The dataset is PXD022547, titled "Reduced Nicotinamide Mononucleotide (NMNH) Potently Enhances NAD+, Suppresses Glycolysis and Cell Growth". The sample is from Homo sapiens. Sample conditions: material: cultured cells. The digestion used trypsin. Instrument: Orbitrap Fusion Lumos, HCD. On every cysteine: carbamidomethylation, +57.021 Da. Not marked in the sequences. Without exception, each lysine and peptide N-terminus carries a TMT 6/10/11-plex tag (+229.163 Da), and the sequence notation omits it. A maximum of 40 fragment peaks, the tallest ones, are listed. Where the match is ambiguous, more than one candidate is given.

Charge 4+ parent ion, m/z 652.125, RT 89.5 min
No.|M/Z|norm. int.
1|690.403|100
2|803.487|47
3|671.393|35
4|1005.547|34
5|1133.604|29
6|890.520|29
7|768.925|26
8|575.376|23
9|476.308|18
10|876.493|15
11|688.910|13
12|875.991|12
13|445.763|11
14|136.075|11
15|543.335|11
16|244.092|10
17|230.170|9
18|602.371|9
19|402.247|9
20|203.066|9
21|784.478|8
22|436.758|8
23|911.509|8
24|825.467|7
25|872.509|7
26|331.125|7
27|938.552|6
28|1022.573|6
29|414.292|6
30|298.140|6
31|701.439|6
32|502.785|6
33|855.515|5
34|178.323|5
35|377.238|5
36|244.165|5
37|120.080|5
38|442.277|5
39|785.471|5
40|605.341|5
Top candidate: LAEQIATLCATLKEYPAVR
Certainty: 99%
Could also be: none
Monoisotopic mass: 2604.4715 Da | Cleavages seen: 11 of 18 | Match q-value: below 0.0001 | Protein match: Syntaxin-binding protein 1 (STXBP1, P61764) | Protein's organism: Homo sapiens | Observed mass: 2604.471 Da
Matched peaks: 442.277 -> y(4), 605.341 -> y(5) +Y, 402.247 -> y(8) 3+ +LKE, 688.910 -> y(10) 2+ +AT, 768.925 -> y(11) 2+ +C, 825.467 -> y(12) 2+ +L, 875.991 -> y(13) 2+ +T, 911.509 -> y(14) 2+ +A, 414.292 -> b(2) +LA, 543.335 -> b(3) +E, 671.393 -> b(4) +Q, 784.478 -> b(5) +I, 855.515 -> b(6) +A, 938.552 -> b(7)-H2O, 701.439 -> internal TLKE, 136.075 -> immonium Y, 230.170 -> cleaved tag, 876.493 -> y(13) 2+ 13C